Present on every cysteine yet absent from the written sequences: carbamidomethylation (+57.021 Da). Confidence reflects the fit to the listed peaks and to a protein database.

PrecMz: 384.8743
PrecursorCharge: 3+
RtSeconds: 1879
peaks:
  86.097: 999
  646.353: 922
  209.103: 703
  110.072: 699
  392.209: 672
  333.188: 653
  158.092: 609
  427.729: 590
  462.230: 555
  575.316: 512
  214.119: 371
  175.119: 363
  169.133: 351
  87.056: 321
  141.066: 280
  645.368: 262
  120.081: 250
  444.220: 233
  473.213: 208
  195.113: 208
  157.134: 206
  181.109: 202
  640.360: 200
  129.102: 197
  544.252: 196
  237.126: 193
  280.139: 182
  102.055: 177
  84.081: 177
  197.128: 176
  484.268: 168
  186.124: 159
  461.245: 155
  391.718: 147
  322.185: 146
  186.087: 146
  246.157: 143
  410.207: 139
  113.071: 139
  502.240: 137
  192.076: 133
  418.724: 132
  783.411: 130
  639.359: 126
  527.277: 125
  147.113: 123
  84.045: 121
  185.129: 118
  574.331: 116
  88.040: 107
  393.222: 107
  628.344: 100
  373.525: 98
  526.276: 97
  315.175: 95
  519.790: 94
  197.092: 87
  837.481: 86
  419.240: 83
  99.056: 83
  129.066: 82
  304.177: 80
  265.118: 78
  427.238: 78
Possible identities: {"IANVFTNAFR": 0.90}
Mass error: -6.6 ppm
Explained intensity: 35%
Backbone bonds with an ion: 6 of 9
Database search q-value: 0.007
Observed mass: 1151.601 Da
Assignments: 86.097 is immonium L/I | 87.056 is immonium N | 120.081 is immonium F | 157.134 is a2 | 158.092 is y1-NH3 | 175.119 is y1 | 185.129 is b2 | 304.177 is y2-H2O | 322.185 is y2 | 393.222 is y3 | 418.724 is y7-H2O²⁺ | 427.729 is y7²⁺ | 462.230 is int NVFT | 628.344 is b6-H2O | 646.353 is b6

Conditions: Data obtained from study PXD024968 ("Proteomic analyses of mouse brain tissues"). The sample was prepared from Mus musculus. Digestion: trypsin. The instrument in this experiment was Q Exactive HF; ions were fragmented by HCD.